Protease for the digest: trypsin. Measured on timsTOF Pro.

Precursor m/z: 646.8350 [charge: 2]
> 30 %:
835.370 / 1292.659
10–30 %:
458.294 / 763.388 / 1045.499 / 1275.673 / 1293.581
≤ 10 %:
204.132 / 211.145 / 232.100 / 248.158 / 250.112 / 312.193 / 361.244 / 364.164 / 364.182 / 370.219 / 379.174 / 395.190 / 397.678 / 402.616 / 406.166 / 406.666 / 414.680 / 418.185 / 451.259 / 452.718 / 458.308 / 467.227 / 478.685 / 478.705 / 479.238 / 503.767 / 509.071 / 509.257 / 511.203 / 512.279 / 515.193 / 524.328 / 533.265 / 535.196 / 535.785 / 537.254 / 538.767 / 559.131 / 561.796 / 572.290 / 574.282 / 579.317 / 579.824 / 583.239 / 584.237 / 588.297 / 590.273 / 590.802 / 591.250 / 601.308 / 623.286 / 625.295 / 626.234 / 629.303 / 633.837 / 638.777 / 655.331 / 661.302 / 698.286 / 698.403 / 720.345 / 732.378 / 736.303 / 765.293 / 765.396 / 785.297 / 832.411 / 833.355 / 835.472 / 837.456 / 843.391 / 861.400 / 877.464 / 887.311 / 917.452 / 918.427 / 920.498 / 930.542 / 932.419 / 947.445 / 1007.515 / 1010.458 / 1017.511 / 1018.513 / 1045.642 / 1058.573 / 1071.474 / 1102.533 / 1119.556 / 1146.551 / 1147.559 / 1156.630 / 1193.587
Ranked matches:
#1 VWYRDDPLTK [0.99]
Modifications: none | Molecular formula: C60H89N15O17 | Error: -0.5 ppm | Explained intensity: 48% | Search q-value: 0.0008
Peak annotations: 248.158 [y2] | 361.244 [y3] | 418.185 [b6²⁺] | 458.294 [y4] | 588.297 [b4-NH3] | 720.345 [b5] | 835.370 [b6] | 932.419 [b7] | 1007.515 [y8] | 1017.511 [a8] | 1045.499 [b8] | 1146.551 [b9] | 1147.559 [b9 iso1] | 1193.587 [y9] | 1292.659 [p]